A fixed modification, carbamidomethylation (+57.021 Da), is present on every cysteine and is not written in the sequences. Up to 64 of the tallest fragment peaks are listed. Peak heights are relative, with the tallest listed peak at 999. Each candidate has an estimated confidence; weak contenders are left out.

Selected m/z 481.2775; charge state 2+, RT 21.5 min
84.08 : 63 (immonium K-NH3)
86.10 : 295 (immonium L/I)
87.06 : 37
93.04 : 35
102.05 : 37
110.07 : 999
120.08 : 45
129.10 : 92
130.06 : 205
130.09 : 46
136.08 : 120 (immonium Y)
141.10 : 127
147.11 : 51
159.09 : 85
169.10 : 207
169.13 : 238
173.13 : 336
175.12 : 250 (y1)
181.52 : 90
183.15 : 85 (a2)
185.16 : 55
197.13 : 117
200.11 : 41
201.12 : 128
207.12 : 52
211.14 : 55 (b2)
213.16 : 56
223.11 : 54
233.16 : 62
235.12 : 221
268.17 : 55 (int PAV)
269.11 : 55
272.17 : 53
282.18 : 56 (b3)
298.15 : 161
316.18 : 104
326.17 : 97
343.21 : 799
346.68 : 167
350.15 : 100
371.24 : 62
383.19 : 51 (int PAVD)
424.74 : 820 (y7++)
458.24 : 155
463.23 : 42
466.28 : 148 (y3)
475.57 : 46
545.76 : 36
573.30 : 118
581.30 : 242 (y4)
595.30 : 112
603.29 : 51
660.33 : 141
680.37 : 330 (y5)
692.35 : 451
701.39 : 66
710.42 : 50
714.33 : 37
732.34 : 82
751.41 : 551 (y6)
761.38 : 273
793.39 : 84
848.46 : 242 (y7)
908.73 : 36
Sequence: LPAVDYKR - 99%
Molecular formula: C44H72N12O12
Theoretical neutral mass: 960.5393 Da
Cleavages seen: 6 of 7
From protein: Cytochrome c1, heme protein (TGME49_246540, A0A125YTU2)
Protein positions: 74-81
Observed mass: 960.540 Da
Order not shown by the fragments: Y6-K7
Further peaks fit a co-eluting peptide: HPVEWTPHDPAR (3+, m/z 481.24): b2 (235.12), y3 (343.21), y4 (458.24), b4 (463.23), y5 (595.30), y6 (692.35)

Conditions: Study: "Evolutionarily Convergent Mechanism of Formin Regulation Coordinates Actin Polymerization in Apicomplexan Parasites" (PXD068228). The sample was taken from Toxoplasma gondii ME49. Experimental condition: strain: ME49; extract: in-gel tryptic digest. Peptides were generated by digestion with trypsin. Instrument used: Orbitrap Eclipse.